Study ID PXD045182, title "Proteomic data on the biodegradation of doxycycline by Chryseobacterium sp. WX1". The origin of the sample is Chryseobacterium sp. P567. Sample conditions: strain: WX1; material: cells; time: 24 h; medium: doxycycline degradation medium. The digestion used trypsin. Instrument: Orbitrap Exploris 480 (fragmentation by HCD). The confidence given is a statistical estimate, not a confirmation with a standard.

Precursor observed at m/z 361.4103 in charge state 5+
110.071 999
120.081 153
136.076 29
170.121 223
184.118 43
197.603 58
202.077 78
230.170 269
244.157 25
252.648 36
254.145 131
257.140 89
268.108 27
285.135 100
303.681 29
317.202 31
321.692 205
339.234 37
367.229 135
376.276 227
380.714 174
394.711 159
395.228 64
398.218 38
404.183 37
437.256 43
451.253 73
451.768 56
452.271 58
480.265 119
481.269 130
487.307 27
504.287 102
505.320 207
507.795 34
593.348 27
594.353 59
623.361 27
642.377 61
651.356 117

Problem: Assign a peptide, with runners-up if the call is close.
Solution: [TMT6plex]-HHFHILFHEK[TMT6plex]
How sure: very high, 99%

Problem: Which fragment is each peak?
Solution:
y1: 376.276
y2: 505.320
y3: 642.377
y3(2+): 321.692
y4(2+): 395.228
y5(2+): 451.768
b1: 367.229
b1(2+): 184.118
b2: 504.287
b2(2+): 252.648
b3: 651.356
b4(2+): 394.711
b5(2+): 451.253
b6(2+): 507.795
y2-H2O: 487.307
y2-H2O(2+): 244.157
a1: 339.234
a3: 623.361
int(HF-CO): 257.140
int(HF): 285.135
int(FHI): 398.218
imm(H): 110.071
imm(F): 120.081
intact tag: 230.170
y5(2+)+i: 452.271

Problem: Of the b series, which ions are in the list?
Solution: b1, b2, b3, b4, b5 and b6.

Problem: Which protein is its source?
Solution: Glutamine synthetase type III (EG352_15860, A0A1Z3W6N5, Chryseobacterium indologenes), residues 324 to 333 (shared; other genes: 3).

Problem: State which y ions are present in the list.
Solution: y1, y2, y3, y4 and y5.

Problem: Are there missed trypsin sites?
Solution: None.